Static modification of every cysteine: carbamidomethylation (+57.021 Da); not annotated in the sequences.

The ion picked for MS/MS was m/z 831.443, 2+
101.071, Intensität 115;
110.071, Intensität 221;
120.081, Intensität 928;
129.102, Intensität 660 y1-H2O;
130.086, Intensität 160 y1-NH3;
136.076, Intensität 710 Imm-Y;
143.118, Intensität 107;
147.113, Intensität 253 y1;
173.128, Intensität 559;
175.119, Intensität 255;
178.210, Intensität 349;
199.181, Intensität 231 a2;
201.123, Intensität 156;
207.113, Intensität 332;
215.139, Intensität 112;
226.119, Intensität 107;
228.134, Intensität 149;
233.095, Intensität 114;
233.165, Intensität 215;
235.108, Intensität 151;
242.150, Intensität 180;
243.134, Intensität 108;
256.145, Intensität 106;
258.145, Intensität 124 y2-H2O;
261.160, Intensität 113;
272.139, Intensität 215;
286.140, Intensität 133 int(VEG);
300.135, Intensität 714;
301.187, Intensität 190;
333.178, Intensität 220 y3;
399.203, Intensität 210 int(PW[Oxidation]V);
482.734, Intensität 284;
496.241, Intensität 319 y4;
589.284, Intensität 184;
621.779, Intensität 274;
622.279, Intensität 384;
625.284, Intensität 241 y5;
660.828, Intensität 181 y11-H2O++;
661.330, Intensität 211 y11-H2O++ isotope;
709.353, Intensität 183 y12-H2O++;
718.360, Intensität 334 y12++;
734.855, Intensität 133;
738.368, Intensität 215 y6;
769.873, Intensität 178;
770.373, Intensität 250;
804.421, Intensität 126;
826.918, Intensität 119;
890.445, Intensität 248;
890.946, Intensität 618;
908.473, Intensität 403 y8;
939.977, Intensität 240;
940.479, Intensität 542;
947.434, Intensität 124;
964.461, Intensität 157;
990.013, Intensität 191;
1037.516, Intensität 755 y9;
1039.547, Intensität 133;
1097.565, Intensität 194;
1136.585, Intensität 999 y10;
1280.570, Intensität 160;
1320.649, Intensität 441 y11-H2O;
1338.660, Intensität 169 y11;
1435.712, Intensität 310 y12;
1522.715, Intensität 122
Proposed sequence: LLPW[Oxidation]VEGLLEYGEK
Confidence: confident
Precursor neutral mass: 1660.871 Da

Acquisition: Source species: Borreliella burgdorferi.